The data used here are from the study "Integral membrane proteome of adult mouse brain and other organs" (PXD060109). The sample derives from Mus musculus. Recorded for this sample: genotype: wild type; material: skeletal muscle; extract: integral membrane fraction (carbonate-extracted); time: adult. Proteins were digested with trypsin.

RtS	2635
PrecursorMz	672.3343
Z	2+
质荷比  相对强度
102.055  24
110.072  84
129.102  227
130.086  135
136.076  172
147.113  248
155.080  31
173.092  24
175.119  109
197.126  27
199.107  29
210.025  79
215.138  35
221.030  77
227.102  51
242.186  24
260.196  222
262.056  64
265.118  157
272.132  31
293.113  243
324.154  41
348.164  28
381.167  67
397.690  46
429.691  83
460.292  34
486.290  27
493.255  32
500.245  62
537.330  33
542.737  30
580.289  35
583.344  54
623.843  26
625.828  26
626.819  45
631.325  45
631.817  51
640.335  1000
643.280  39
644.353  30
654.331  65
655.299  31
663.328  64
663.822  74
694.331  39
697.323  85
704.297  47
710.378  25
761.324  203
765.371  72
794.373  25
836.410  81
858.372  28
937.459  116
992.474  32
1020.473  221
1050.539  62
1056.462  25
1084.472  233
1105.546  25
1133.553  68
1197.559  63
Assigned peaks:
- y1, 147.113
- y2, 260.196
- y4, 486.290
- y5, 583.344
- b2, 272.132
- b4, 500.245
- b6, 704.297
- b7, 761.324
- b7++, 381.167
- b8, 858.372
- b8++, 429.691
- b10, 1084.472
- b10++, 542.737
- b11, 1197.559
- y1-H2O, 129.102
- y1-NH3, 130.086
- y2-H2O, 242.186
- b7-CH4SO, 697.323
- b8-CH4SO, 794.373
- b10-CH4SO, 1020.473
- b11-CH4SO, 1133.553
- precursor-CH4SO++, 640.335
- precursor-H2O++, 663.328
- precursor-NH3++, 663.822
- int PPE, 324.154
- Imm-E, 102.055
Rank 1: RDVEGM(+15.99)GPPEIK (confidence 0.99)
Chemical formula: C56H94N16O20S
Calculated mass: 1342.6551 Da
Mass error: -0.8 ppm
Bonds covered: 7 of 11
Source protein: Ryanodine receptor 1 (Ryr1, E9PZQ0)
Position in protein: 330-341